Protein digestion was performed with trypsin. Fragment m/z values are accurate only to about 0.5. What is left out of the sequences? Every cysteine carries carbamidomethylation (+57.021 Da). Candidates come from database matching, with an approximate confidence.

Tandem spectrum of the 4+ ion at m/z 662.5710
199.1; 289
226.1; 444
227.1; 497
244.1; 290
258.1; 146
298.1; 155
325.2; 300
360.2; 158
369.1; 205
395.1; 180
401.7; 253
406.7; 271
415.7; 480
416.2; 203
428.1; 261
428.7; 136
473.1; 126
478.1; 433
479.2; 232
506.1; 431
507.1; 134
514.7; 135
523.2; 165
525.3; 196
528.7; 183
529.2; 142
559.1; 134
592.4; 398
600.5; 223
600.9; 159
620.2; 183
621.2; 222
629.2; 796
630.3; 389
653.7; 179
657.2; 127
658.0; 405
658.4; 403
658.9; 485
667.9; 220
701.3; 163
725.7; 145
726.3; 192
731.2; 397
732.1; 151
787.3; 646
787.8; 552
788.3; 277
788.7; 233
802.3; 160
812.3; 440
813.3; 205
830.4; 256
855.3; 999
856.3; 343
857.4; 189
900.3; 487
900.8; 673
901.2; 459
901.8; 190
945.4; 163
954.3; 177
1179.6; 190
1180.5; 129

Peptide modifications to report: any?
No modification to report.

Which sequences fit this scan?
EPCHPKVPEPCHPKVPEPCQPK [0.99]

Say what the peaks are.
244.1 y2+, 629.2 y5+, 855.3 y7+, 428.1 y7++, 954.3 y8+, 1179.6 y10+, 658.9 y11++, 787.3 y13++, 900.8 y15++, 227.1 b2+, 621.2 b5+, 473.1 b8++, 226.1 y2-H2O+, 369.1 b3-H2O+, 506.1 b4-H2O+, 731.2 b6-H2O+, 830.4 b7-H2O+, 657.2 b11-H2O++, 199.1 a2+, 945.4 b8+ or b16++, 658.4 prec-H2O++++, 507.1 b4-H2O+ isotope, 630.3 y5+ isotope, 732.1 b6-H2O+ isotope, 856.3 y7+ isotope, 1180.5 y10+ isotope